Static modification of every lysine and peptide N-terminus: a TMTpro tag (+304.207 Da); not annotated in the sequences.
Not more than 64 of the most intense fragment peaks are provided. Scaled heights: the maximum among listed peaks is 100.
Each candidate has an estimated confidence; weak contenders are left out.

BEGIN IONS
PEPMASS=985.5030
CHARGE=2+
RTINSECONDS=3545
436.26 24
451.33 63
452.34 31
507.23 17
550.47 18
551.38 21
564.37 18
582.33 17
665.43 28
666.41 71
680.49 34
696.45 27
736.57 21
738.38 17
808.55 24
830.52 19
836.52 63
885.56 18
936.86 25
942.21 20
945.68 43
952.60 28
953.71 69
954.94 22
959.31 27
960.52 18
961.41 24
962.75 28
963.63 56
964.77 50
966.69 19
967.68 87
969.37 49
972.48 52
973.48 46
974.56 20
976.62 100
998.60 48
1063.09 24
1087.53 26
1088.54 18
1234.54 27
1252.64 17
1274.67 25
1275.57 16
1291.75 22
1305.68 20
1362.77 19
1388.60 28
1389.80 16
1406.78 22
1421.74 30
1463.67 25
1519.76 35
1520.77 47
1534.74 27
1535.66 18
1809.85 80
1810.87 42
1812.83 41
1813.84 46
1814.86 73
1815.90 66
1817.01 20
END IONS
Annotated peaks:
m/z 451.33: y1 +K
m/z 582.33: y2 +M
m/z 696.45: y3 +N
m/z 972.48: y5 +FE
m/z 1087.53: y6 +D
m/z 1234.54: y7 +F
m/z 1305.68: y8 +A
m/z 1406.78: y9 +T
m/z 1463.67: y10 +G
m/z 1534.74: y11 +A
m/z 436.26: b1 +M
m/z 507.23: b2 +A
m/z 564.37: b3 +G
m/z 665.43: b4 +T
m/z 736.57: b5 +A
m/z 998.60: b7 +FD
m/z 1274.67: b9 +FE
m/z 1388.60: b10 +N
m/z 1519.76: b11 +M
m/z 808.55: y4-NH3
m/z 976.62: prec-H2O^2
m/z 1088.54: y6 M+1
m/z 1275.57: b9 M+1
m/z 1389.80: b10 M+1
m/z 1535.66: y11 M+1
Interpretation: MAGTAFDFENMK
Estimated probability: 0.99
Monoisotopic mass: 1968.9935 Da | Mass error: -1.0 ppm | Intensity explained: 34% | Cleavages seen: 10 of 11 | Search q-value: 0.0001 | Protein match: Rab GDP dissociation inhibitor alpha (GDI1, P31150) | Species: Homo sapiens | Precursor neutral mass: 1968.991 Da | Residues whose order the peaks leave open: F8-E9

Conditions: Organism of origin: Homo sapiens. Conditions of this sample: strain: HEK293T; material: cultured cells; extract: AHA-labelled newly synthesized proteins, streptavidin enrichment. The protease used was trypsin. Spectra were acquired by CID fragmentation; the instrument was Orbitrap Fusion Lumos. Expect fragment mass errors of up to 0.5 m/z.